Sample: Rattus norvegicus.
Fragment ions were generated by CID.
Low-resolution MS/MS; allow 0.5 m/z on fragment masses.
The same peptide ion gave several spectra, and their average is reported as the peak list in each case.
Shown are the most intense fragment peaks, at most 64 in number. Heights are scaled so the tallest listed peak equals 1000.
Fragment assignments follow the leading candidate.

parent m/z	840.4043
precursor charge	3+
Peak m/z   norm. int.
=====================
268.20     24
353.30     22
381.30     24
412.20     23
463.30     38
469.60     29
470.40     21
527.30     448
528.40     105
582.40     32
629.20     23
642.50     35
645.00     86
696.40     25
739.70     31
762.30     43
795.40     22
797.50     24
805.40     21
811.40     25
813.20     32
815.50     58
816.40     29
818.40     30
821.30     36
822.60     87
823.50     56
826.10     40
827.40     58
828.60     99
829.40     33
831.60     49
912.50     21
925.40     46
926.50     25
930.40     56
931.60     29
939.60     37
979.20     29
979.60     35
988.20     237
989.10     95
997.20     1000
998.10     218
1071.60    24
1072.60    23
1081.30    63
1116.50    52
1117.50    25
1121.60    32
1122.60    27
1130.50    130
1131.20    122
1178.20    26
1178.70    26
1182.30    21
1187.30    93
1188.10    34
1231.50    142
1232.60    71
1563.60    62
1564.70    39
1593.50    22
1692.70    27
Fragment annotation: 527.30 = y5, 827.40 = y8, 1071.60 = y10, 645.00 = y12 2+, 795.40 = y14 2+, 582.40 = b5, 696.40 = b7, 930.40 = b9, 1116.50 = b10, 1231.50 = b11, 1563.60 = b14, 1692.70 = b15, 997.20 = b18 2+, 1130.50 = b21 2+, 1187.30 = b22 2+, 412.20 = y4-H2O, 988.20 = b18-H2O 2+ or b18-NH3 2+, 528.40 = y5 isotope, 931.60 = b9 isotope, 1117.50 = b10 isotope, 1232.60 = b11 isotope, 1564.70 = b14 isotope
Top candidate: RPSQLGGFSWDNCDEGKDPAVIK (99%)
Residues whose order the peaks leave open: R1-L5, F8-S9, N12-C13, G16-D18, P19-V21